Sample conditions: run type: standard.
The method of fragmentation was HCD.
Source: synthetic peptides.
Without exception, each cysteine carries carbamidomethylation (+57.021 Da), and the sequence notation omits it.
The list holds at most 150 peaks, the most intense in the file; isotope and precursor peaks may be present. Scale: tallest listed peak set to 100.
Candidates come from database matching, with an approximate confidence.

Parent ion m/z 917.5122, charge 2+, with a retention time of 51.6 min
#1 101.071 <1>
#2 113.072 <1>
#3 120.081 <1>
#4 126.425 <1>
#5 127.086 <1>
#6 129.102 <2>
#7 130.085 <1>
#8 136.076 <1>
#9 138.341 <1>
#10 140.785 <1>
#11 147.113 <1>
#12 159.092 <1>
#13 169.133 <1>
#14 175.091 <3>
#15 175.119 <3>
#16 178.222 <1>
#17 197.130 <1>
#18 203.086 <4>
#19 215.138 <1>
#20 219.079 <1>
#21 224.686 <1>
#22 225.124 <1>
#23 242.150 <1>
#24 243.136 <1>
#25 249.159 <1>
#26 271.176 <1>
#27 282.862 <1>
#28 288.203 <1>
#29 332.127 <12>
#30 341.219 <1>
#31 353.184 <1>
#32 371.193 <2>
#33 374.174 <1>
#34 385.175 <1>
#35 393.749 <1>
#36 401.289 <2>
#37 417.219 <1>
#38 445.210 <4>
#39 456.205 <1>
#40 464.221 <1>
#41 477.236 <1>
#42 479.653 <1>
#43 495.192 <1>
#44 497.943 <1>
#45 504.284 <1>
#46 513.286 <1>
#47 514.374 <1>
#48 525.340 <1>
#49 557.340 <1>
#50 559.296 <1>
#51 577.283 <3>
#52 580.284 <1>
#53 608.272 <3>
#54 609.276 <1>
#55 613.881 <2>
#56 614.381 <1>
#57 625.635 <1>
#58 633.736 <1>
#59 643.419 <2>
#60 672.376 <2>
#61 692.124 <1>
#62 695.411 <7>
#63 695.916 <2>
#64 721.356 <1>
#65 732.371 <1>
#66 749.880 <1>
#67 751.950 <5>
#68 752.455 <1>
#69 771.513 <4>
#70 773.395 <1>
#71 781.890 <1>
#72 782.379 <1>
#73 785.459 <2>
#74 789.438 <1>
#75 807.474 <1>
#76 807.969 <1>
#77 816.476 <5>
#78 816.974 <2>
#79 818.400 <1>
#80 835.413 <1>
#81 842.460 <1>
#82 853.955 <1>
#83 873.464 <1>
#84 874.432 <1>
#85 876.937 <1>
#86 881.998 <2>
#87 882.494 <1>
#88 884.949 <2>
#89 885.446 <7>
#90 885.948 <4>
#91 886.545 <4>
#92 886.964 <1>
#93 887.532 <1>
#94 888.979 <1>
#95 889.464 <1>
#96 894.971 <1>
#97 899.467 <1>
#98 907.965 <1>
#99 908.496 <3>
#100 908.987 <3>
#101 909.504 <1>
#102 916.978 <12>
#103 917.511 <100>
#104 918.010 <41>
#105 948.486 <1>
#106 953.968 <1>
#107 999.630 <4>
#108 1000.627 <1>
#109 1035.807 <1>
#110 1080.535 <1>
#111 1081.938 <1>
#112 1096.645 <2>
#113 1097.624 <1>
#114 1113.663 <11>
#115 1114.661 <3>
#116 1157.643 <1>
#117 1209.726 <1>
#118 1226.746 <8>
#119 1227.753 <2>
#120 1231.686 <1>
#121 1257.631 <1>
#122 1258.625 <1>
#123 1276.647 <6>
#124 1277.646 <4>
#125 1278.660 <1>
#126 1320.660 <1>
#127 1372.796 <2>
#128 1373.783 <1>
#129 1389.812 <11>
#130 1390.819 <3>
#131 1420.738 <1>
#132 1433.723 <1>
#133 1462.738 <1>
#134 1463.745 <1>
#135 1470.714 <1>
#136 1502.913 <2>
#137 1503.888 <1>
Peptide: AMEIYLNLDKEILLR (near certain)
PTMs: none; Formula: C83H140N20O24S; Monoisotopic mass: 1833.0070 Da; Precursor mass error: +1.5 ppm; Share of listed intensity explained: 75%; Observed mass: 1833.010 Da
Interpreted peaks: y1 = 175.119, y2 = 288.203, y3 = 401.289, y4 = 514.374, y5 = 643.419, y6 = 771.513, y7 = 886.545, y8 = 999.630, y9 = 1113.663, y9++ = 557.340, y10 = 1226.746, y10++ = 613.881, y11 = 1389.812, y11++ = 695.411, y12 = 1502.913, y12++ = 751.950, y13++ = 816.476, y14++ = 881.998, b2 = 203.086, b3 = 332.127, b4 = 445.210, b5 = 608.272, b6 = 721.356, b7 = 835.413, b8 = 948.486, b11 = 1320.660, b12 = 1433.723, y2-NH3 = 271.176, y9-NH3 = 1096.645, y10-NH3 = 1209.726, y11-NH3 = 1372.796, y13-H2O++ = 807.474, y14-NH3++ = 873.464, a2 = 175.091, a4 = 417.219, a5 = 580.284, prec-H2O++ = 908.496, prec-NH3++ = 908.987, prec++ = 917.511, EI-CO internal = 215.138, EI-H2O internal = 225.124, EI internal = 243.136, LNL internal = 341.219, MEI internal = 374.174, IYLN internal = 504.284, immonium Y = 136.076, b5 13C = 609.276, y10++ 13C = 614.381, y11++ 13C = 695.916, y12++ 13C = 752.455, y13-H2O++ 13C = 807.969, y13++ 13C = 816.974, y14++ 13C = 882.494, prec++ 13C = 918.010, y8 13C = 1000.627, y9 13C = 1114.661, y10 13C = 1227.753, y11 13C = 1390.819